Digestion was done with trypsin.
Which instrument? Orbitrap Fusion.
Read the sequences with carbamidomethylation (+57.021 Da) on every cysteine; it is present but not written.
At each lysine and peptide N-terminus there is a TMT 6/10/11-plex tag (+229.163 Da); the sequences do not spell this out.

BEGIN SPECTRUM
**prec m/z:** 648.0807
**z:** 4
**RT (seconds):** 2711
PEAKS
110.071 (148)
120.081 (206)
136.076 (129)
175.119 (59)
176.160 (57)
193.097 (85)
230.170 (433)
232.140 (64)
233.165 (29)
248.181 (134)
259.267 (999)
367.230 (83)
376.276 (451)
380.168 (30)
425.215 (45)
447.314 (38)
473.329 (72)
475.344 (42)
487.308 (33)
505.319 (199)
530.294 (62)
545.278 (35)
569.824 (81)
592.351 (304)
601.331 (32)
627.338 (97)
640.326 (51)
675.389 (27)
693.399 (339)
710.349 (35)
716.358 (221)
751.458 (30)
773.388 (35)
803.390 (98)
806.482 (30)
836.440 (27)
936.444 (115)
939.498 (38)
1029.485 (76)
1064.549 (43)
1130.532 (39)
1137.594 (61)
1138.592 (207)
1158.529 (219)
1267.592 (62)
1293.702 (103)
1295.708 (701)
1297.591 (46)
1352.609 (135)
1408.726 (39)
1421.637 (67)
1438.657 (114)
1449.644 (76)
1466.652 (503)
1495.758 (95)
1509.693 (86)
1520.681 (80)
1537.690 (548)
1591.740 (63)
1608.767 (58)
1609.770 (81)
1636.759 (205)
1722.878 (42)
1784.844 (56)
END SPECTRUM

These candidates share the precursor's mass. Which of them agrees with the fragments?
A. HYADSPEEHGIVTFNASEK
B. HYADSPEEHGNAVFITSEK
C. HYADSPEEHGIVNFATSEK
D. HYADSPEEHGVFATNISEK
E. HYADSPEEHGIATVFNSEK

Pick B, HYADSPEEHGNAVFITSEK. How many b and y ions does each candidate match? 11 for A, 16 for B, 12 for C, 12 for D and 11 for E.

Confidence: 0.99
Ions assigned: 110.071 is Imm-H | 120.081 is Imm-F | 136.076 is Imm-Y | 230.170 is tag ion | 367.230 is b1+ | 376.276 is y1+ | 380.168 is internal-HGNA | 487.308 is y2-H2O+ | 505.319 is y2+ | 530.294 is b2+ | 592.351 is y3+ | 601.331 is b3+ | 675.389 is y4-H2O+ | 693.399 is y4+ | 716.358 is b4+ | 803.390 is b5+ | 806.482 is y5+ | 836.440 is y13-H2O++ | 1029.485 is b7+ | 1130.532 is a8+ | 1158.529 is b8+ | 1352.609 is b10+ | 1438.657 is a11+ | 1466.652 is b11+ | 1509.693 is a12+ | 1537.690 is b12+ | 1608.767 is a13+ | 1609.770 is a13+ isotope | 1636.759 is b13+